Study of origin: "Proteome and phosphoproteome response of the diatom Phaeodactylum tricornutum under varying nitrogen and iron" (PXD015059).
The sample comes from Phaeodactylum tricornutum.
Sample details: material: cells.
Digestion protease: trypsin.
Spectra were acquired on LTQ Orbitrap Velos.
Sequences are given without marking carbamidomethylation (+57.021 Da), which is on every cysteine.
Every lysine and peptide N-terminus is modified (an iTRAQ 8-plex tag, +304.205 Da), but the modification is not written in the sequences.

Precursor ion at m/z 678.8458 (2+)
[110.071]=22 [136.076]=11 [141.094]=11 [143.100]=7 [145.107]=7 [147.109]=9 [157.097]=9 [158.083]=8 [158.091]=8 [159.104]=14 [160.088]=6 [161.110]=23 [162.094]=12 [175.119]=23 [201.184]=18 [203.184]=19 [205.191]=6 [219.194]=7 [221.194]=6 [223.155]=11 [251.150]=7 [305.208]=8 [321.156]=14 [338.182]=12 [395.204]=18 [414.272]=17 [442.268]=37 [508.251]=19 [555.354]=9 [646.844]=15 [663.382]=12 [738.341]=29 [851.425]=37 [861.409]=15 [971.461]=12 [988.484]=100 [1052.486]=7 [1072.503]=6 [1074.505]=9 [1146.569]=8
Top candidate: HITESM(+15.99)YR - near certain, 98%
PTMs: oxidation on M6; Molecular formula: C51[13C]7H93N16[15N]O18S; Share of listed intensity explained: 40%; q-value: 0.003; Source protein: Glutamine synthetase (PTTT1_LOCUS15412, A0A8J9X178); Residues whose order the peaks leave open: T3-M6
Annotation:
imm(H): 110.071
imm(Y): 136.076
y1-NH3: 158.091
y1: 175.119
y2-NH3: 321.156
y2: 338.182
a1: 414.272
b1: 442.268
y4-CH4SO: 508.251
b2: 555.354
precursor-CH4SO²⁺: 646.844
y6-CH4SO: 738.341
y7-CH4SO: 851.425